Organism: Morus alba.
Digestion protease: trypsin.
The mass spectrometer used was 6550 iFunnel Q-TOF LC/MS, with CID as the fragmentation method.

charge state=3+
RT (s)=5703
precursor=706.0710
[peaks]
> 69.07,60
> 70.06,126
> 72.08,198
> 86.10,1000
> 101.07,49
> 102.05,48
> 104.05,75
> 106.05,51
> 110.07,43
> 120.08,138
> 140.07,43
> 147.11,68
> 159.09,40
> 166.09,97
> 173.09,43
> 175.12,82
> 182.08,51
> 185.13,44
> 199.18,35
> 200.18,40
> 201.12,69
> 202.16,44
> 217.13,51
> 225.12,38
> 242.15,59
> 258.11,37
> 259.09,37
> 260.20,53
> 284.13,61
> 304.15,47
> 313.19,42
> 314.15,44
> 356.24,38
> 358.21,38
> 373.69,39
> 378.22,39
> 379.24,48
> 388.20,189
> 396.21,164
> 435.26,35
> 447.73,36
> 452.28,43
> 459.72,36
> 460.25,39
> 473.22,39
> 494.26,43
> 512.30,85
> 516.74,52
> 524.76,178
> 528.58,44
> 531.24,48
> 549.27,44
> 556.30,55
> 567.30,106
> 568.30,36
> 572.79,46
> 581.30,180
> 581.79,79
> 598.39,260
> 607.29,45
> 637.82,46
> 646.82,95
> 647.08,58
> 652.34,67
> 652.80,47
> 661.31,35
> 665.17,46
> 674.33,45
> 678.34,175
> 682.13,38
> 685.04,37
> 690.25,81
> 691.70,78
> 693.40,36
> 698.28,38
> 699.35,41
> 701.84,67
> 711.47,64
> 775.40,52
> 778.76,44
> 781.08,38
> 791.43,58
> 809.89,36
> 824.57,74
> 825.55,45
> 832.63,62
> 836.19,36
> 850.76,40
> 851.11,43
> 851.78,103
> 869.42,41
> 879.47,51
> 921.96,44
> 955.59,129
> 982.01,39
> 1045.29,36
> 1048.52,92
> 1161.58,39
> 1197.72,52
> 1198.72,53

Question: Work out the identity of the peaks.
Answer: 147.11 [y1 +K], 260.20 [y2 +I], 598.39 [y6], 711.47 [y7 +L], 356.24 [y7^2], 824.57 [y8 +I], 955.59 [y9 +M], 1197.72 [y11 +EI], 607.29 [b6], 304.15 [b6^2], 678.34 [b7 +A], 791.43 [b8 +I], 396.21 [b8^2], 460.25 [b9^2 +Q], 1048.52 [b10 +E], 524.76 [b10^2], 581.30 [b11^2 +I], 646.82 [b12^2 +M], 661.31 [b7-NH3], 572.79 [b11-NH3^2], 637.82 [b12-H2O^2], 185.13 [internal-LA], 242.15 [internal-IQ], 258.11 [internal-QE], 313.19 [internal-AIQ], 358.21 [internal-IMI], 70.06 [immonium P], 86.10 [immonium L/I], 101.07 [immonium Q], 102.05 [immonium E], 104.05 [immonium M], 110.07 [immonium H], 1198.72 [y11+i]

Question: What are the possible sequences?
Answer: HAGNNLAIQEIMILPIGAIK
Match confidence: 0.99
Alternative assignments: none in contention

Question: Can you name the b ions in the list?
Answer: b6, b7, b8, b9, b10, b11 and b12.